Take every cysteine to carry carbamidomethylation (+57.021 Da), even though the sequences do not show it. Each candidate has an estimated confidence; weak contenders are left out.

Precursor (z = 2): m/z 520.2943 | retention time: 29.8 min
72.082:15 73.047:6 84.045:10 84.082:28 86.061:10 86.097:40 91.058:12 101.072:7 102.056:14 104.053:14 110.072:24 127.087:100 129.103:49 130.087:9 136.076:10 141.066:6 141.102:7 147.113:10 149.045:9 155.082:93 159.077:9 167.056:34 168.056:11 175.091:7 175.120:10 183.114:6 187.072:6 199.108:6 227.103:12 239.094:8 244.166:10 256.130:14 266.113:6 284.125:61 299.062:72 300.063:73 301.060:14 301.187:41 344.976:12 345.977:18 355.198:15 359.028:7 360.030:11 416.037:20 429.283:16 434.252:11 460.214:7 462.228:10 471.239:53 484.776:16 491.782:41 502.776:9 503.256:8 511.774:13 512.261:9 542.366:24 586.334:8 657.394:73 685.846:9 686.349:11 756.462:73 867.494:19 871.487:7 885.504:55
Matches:
- GPEVDIKGPK (0.90)
PTMs: none
Theoretical neutral mass: 1038.5710 Da
Share of listed intensity explained: 58%
Residues the ladder does not order: none
Fragment ions: 72.082 immonium V | 84.045 immonium E-H2O | 84.082 immonium K-NH3 | 86.097 immonium L/I | 102.056 immonium E | 127.087 a2 | 129.103 y1-H2O | 130.087 y1-NH3 | 147.113 y1 | 155.082 b2 | 199.108 internal PE-CO | 227.103 internal PE | 244.166 y2 | 256.130 a3 | 266.113 b3-H2O | 284.125 b3 | 301.187 y3 | 429.283 y4 | 434.252 y8-H2O^2 | 491.782 y9^2 | 542.366 y5 | 657.394 y6 | 756.462 y7 | 867.494 y8-H2O | 885.504 y8

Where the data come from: The material is from Homo sapiens. Punch biopsies homogenised in liquid nitrogen, SDC lysis with TCEP/chloroacetamide, trypsin digestion, SDB-RPS StageTip cleanup; nano-LC on C18 column (55 min gradient), Q Exactive Plus DDA with HCD, label-free MaxQuant quantification. Conditions of this sample: material: healthy skin; clinical group: healthy volunteer. Peptides were generated by digestion with trypsin. Fragmentation was carried out by HCD.